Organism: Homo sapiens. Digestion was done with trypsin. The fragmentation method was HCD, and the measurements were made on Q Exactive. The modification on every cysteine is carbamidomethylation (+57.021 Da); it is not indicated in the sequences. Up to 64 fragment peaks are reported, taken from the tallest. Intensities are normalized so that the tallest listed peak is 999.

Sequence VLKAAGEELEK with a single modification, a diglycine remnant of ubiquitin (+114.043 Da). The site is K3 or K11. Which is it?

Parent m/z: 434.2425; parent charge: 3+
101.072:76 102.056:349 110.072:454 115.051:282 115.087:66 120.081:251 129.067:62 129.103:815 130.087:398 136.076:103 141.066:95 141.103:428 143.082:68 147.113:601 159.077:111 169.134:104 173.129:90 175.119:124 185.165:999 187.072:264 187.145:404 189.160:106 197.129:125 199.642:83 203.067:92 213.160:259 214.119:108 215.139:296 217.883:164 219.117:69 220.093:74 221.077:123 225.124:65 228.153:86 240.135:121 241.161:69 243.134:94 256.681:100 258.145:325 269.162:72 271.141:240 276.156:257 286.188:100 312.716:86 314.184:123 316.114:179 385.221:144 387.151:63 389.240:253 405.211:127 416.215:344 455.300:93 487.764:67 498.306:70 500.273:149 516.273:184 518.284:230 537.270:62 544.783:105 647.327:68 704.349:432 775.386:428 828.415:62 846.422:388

Answer: K3 (VLK(gg)AAGEELEK). The evidence from y1 at 147.113, y6 at 704.349 and y7 at 775.386 fits K3 and not K11.

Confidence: 99%
Explained peaks: 101.072: internal AG-CO, 102.056: Imm-E, 115.087: internal AA-CO, 129.067: internal AG, 129.103: y1-H2O, 130.087: y1-NH3, 143.082: internal AA, 147.113: y1, 159.077: internal GE-CO, 185.165: a2, 187.072: internal GE, 213.160: b2, 215.139: internal EL-CO, 225.124: internal EL-H2O, 228.153: b3(2+), 243.134: internal EL, 258.145: y2-H2O, 276.156: y2, 286.188: internal K(gg)A-CO, 314.184: internal K(gg)A, 316.114: internal GEE, 385.221: internal K(gg)AA, 387.151: internal AGEE, 389.240: y3, 455.300: b3, 498.306: internal LK(gg)AA, 500.273: y4-H2O, 518.284: y4, 544.783: y9(2+), 647.327: y5, 704.349: y6, 775.386: y7, 828.415: y8-H2O, 846.422: y8